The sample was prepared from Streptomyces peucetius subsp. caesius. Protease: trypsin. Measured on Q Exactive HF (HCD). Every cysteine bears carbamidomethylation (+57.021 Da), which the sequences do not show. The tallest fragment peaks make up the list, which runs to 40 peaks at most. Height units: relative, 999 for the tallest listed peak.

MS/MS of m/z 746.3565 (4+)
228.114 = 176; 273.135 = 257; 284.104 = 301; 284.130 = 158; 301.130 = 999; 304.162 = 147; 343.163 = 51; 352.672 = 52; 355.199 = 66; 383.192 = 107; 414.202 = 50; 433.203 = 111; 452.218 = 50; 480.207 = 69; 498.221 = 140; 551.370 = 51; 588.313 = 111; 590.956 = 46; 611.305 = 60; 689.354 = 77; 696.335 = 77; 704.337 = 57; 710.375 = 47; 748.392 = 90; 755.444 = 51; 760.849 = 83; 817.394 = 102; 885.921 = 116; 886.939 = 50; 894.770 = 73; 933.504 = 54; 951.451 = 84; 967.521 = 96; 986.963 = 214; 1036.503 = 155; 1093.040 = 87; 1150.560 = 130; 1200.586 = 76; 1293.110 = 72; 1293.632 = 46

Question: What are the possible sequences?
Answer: YHPGEVDLVAMHLEASGFPIDRDEER (prob. 99%)

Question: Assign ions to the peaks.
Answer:
y2 304.16
y3 433.20
y5 704.34
y5++ 352.67
y12++ 696.34
y13++ 760.85
y14++ 817.39
y15++ 885.92
y15+++ 590.96
y16++ 951.45
y17++ 986.96
y18++ 1036.50
y19++ 1093.04
y20++ 1150.56
y23++ 1293.11
y24+++ 894.77
b2 301.13
a2 273.14
internal-PGEV 383.19
internal-PGEVD 498.22
internal-PGEVDL 611.31

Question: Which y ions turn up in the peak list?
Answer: y2, y3, y5, y12, y13, y14, y15, y16, y17, y18, y19, y20, y23 and y24.

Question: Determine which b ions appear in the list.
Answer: b2.

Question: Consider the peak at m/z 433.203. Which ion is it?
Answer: The ion observed at m/z 433.203 is y3. It represents the last 3 residues (EER), charge 1+.

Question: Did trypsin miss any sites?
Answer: The missed-cleavage count is 1, with no cut after R22.